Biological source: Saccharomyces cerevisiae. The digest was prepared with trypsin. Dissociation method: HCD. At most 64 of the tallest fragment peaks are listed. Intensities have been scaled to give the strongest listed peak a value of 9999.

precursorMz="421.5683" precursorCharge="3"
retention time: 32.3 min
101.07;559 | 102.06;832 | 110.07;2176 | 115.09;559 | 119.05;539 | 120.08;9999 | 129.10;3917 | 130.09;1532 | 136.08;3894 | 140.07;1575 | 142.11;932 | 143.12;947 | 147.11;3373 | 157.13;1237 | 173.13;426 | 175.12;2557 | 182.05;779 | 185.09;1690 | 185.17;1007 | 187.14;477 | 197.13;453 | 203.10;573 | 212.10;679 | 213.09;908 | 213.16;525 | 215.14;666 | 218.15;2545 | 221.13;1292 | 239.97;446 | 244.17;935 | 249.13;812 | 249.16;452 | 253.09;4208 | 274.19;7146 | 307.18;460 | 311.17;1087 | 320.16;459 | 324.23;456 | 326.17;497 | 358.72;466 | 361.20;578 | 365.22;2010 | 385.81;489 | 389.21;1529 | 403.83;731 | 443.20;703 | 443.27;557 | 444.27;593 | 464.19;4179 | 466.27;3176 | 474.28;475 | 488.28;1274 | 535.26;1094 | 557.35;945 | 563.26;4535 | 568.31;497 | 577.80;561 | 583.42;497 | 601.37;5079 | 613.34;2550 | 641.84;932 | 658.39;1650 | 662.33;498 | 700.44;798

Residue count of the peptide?
Residue count: 11.

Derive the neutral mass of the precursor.
Evaluating 3 × (m/z − 1.00728) gives 1261.683 Da.

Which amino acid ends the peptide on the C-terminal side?
R, arginine.

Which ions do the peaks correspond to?
274.19 = y2, 601.37 = y5, 563.26 = b5, 253.09 = b2, 464.19 = b4, 175.12 = y1, 110.07 = immonium H, 389.21 = y3, 488.28 = y4, 535.26 = a5, 311.17 = PNV internal, 700.44 = y6, 662.33 = b6

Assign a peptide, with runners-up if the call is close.
HDPNVVLVDVR (confidence 0.99)

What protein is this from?
Thiosulfate:glutathione sulfurtransferase (RDL1, Q12305), residues 37 to 47.